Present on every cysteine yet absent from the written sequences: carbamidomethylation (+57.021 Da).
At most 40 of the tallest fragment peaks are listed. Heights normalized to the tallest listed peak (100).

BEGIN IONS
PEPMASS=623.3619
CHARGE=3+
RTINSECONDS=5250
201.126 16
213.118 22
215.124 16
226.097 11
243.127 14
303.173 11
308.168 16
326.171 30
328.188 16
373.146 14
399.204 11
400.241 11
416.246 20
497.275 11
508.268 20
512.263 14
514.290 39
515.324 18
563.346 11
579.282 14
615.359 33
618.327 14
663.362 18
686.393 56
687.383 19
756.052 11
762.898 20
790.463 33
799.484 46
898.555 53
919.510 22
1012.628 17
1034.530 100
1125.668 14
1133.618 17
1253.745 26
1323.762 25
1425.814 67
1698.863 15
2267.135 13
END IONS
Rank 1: ETLVTAQNIVIATGGRPK, 0.90
Modified residues: none; Theoretical neutral mass: 1867.0527 Da; Matched intensity: 37%; Protein: thioredoxin-disulfide reductase (NADPH) (txnrd2, Q7T0L5); Location: 156-173; Organism: Xenopus laevis; Measured neutral mass: 1867.064 Da; Residues whose order the peaks leave open: E1-V4, T5-A6, N8-I9, T13-K18
Annotated peaks: 615.359 (y(6)+), 686.393 (y(7)+), 799.484 (y(8)+), 400.241 (y(8)++), 898.555 (y(9)+), 1125.668 (y(11)+), 563.346 (y(11)++), 1253.745 (y(12)+), 1425.814 (y(14)+), 497.275 (y(5)-NH3+), 326.171 (b(3)-H2O+)

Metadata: The sample comes from Xenopus laevis. Experimental condition: material: chromatin immunoprecipitate from sperm nuclei replicated in egg extract; extract: formaldehyde cross-linked chromatin immunoprecipitation, in-gel tryptic digest. Protease used: trypsin. Data were collected on TripleTOF 4600.